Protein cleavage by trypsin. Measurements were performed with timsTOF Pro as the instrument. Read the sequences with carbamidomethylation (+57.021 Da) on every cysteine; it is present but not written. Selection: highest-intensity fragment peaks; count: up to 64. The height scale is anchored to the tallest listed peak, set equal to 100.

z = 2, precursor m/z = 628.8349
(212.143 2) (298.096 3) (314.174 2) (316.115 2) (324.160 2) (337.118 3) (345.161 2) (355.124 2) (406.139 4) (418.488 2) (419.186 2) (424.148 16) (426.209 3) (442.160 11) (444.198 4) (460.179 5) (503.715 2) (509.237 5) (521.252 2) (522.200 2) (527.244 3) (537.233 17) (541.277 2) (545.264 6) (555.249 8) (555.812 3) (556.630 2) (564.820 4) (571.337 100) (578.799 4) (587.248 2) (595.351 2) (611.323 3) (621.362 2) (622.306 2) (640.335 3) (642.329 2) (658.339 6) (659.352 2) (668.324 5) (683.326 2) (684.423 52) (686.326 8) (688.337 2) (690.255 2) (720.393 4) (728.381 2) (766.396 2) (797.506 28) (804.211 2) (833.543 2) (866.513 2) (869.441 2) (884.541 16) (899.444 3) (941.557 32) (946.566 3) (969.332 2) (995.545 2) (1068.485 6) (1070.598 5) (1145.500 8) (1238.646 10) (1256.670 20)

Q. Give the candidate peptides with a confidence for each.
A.
1) EGEGSLLPLWR	0.99

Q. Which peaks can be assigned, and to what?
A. 316.115 [b3]; 355.124 [b4-H2O]; 442.160 [b5-H2O]; 555.249 [b6-H2O]; 571.337 [y4]; 658.339 [a7]; 668.324 [b7-H2O]; 684.423 [y5]; 686.326 [b7]; 797.506 [y6]; 866.513 [y7-H2O]; 884.541 [y7]; 941.557 [y8]; 1070.598 [y9]; 1256.670 [p]

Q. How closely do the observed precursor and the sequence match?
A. The error is -0.7 ppm, given a calculated m/z of 628.8353.